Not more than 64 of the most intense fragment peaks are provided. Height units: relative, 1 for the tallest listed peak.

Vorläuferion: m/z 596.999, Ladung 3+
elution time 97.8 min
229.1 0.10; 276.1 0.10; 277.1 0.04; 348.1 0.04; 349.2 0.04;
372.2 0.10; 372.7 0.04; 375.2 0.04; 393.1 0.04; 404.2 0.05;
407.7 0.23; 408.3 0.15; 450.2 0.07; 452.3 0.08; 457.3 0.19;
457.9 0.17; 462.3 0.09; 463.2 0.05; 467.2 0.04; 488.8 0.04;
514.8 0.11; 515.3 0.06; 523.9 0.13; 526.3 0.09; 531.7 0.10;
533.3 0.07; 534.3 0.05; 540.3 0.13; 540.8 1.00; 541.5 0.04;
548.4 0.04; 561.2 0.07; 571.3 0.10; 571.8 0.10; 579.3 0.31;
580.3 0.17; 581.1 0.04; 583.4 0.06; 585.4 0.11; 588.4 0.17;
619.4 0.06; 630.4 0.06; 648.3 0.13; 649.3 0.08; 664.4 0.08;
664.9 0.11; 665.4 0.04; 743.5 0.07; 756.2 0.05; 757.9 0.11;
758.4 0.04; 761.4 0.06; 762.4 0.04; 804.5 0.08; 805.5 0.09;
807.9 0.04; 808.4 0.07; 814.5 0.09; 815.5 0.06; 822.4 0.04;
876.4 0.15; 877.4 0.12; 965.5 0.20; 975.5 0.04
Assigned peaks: 276.1 = y(2) +TR, 462.3 = y(3) +W, 533.3 = y(4) +A, 648.3 = y(5) +D, 761.4 = y(6) +L, 876.4 = y(7) +D, 975.5 = y(8) +V, 523.9 = y(9) 2+ +A, 404.2 = b(1) +[TMTpro]-V, 743.5 = b(4) +PEL, 814.5 = b(5) +A, 457.3 = b(6) 2+ +V, 664.4 = b(10) 2+, 757.9 = b(11) 2+ +W, 807.9 = b(12) 2+ +T, 372.2 = y(6)-H2O 2+ or b(4) 2+, 514.8 = b(7) 2+ or y(9)-H2O 2+, 571.3 = b(8) 2+ or y(10)-H2O 2+, 815.5 = b(5) iso1
Likeliest peptide: [TMTpro]-VPELAVDLDAWTR, near certain
Modifications: a TMTpro tag on the N-terminus | Theoretical neutral mass: 1787.9742 Da | Share of listed intensity explained: 27% | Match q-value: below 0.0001 | From protein: EhpF (KY5_6965c, A0A291QKJ4) | Residues: 16-28 | Order not fixed by the main ion series: P2-L4

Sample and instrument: Organism of origin: Streptomyces formicae. Recorded for this sample: material: whole-cell biomass; medium: SFM agar; time: 5 days growth. Digest: trypsin. Spectra were recorded on Orbitrap Eclipse using CID fragmentation. Fragment tolerance: 0.5 m/z.